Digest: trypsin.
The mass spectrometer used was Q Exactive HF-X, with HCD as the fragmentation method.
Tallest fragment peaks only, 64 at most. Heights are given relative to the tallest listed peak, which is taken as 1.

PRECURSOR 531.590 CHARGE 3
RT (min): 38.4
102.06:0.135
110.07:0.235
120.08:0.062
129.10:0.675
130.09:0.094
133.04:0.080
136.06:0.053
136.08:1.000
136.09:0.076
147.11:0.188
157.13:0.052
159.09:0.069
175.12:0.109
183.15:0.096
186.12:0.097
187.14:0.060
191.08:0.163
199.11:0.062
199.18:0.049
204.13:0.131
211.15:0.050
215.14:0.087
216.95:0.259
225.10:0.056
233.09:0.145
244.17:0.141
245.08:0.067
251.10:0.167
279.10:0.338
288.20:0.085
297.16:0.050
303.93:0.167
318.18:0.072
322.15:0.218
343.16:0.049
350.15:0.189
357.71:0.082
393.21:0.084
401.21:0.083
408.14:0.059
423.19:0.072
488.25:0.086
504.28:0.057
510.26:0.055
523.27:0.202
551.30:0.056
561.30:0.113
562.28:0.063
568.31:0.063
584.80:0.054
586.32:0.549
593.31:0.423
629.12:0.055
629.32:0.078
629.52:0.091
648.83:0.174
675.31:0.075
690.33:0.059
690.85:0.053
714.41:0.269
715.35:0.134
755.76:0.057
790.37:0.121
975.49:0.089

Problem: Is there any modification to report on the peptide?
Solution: No, none.

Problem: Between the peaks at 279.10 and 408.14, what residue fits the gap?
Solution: Gap 129.04: glutamate (E), residue mass 129.04.

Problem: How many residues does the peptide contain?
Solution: A total of 15 residues.

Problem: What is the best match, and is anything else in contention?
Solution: YDEPLGKNDGSVNGK (prob. 0.99)

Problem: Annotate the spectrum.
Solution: 136.08: imm Y; 129.10: y1-18; 593.31: y12(2+); 279.10: b2; 147.11: y1; 648.83: y13-18(2+); 251.10: a2; 102.06: imm E; 715.35: y14(2+); 204.13: y2; 790.37: y8; 561.30: y6; 186.12: y2-18; 130.09: y1-17; 975.49: y10; 488.25: y10(2+); 318.18: y3; 408.14: b3; 504.28: y5; 584.80: y12-17(2+)

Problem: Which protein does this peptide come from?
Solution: Tubulin-folding cofactor B (Tbcb, Q9D1E6), residues 197 to 211.

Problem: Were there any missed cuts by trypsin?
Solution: The chain stayed uncut after K7, which makes 1.

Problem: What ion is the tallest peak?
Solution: The signal at m/z 136.08 is annotated imm Y: the immonium ion of tyrosine.

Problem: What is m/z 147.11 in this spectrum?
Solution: m/z 147.11 = y1; the last residue (K), charge 1+.